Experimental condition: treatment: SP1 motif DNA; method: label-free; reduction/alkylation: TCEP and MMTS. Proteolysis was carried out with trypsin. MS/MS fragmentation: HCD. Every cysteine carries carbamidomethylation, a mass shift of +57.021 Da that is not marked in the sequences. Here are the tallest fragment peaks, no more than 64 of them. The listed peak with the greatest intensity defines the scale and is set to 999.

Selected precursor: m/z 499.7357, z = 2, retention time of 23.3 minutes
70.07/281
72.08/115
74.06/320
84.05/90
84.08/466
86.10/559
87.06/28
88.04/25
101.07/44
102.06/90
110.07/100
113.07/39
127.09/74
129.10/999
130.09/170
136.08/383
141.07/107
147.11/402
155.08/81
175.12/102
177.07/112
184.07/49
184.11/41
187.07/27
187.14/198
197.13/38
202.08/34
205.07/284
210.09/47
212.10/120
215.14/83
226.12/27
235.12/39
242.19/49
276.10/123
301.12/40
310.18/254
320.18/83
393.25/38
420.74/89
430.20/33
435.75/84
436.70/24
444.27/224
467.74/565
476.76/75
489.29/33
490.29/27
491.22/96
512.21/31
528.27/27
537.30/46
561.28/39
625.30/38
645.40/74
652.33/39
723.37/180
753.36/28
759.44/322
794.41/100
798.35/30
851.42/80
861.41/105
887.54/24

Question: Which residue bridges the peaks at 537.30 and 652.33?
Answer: Here the gap is 115.03, a match for aspartate (D) with its residue mass of 115.03.

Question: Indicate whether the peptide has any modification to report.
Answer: Reportable modification: yes; oxidation on M1.

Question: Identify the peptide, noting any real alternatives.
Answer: M(+15.99)GAADNIYK
Conf.: confident

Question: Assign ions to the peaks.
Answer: y1-H2O 129.10 | prec-CH4SO++ 467.74 | immonium L/I 86.10 | immonium K-NH3 84.08 | y1 147.11 | immonium Y 136.08 | b2 205.07 | y2 310.18 | y6 723.37 | y1-NH3 130.09 | b3 276.10 | b3-CH4SO 212.10 | a2 177.07 | b2-CH4SO 141.07 | y7 794.41 | prec-NH3++ 491.22 | y8 851.42 | y4 537.30 | int. ADN 301.12 | y5 652.33 | b7-CH4SO 625.30 | b6-CH4SO 512.21 | immonium N 87.06 | immonium D 88.04

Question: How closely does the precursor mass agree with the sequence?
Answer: Since the calculated m/z is 499.7342, the error works out to +3.0 ppm.